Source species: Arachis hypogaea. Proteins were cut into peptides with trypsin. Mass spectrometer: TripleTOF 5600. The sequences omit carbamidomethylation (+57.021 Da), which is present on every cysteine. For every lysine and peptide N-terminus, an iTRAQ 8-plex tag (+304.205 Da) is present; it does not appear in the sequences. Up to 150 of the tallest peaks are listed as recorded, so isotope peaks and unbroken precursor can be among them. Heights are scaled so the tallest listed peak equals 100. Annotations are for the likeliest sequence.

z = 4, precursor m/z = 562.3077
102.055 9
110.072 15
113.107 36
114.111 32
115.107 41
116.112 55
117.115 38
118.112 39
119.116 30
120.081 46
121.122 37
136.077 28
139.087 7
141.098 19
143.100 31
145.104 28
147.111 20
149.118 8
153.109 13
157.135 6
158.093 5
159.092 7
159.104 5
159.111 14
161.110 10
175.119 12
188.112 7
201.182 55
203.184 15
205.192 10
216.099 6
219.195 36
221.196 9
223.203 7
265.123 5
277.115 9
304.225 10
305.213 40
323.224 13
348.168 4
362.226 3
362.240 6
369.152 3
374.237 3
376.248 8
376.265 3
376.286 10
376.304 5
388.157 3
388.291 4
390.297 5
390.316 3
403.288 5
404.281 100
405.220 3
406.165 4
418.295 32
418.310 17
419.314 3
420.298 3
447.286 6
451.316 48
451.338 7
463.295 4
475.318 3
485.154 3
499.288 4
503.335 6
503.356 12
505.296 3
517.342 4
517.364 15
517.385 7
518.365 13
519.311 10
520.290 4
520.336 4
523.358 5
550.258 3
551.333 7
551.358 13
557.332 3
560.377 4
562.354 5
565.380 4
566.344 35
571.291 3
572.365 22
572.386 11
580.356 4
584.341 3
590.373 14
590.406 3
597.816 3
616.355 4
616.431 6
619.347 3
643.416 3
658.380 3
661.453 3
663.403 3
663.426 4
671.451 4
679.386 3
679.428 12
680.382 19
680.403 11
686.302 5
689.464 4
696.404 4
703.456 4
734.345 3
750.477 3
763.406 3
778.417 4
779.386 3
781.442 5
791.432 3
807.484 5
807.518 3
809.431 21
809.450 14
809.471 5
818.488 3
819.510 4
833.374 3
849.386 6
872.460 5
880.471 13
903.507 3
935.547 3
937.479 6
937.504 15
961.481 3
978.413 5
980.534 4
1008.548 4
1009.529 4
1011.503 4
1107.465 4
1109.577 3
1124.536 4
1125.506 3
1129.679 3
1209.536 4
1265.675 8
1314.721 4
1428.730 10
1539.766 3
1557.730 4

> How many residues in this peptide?
Residues: 14.

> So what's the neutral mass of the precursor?
2245.202 Da, which is the difference m/z − 1.00728 multiplied by 4.

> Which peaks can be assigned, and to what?
* 451.316 = y1
* 580.356 = y2
* 597.816 = y7^2
* 1265.675 = y8
* 1428.730 = y9
* 779.386 = y10^2
* 404.281 = b1
* 503.356 = b2
* 590.373 = b3
* 818.488 = b5
* 562.354 = y2-H2O
* 1539.766 = y10-H2O
* 572.365 = b3-H2O
* 671.451 = b4-H2O
* 376.286 = a1
* 102.055 = imm. E
* 136.077 = imm. Y
* 305.213 = cleaved tag
* 113.107 = reporter
* 114.111 = reporter
* 115.107 = reporter
* 116.112 = reporter
* 117.115 = reporter
* 118.112 = reporter
* 119.116 = reporter
* 121.122 = reporter

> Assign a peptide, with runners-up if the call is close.
VVSVEYALRDDDEK, probability 0.99
Another precursor seems to contribute: VFEEAGALDK (3+), giving y2 566.344, y3 679.428, y5 807.484, b4 809.431, b5 880.471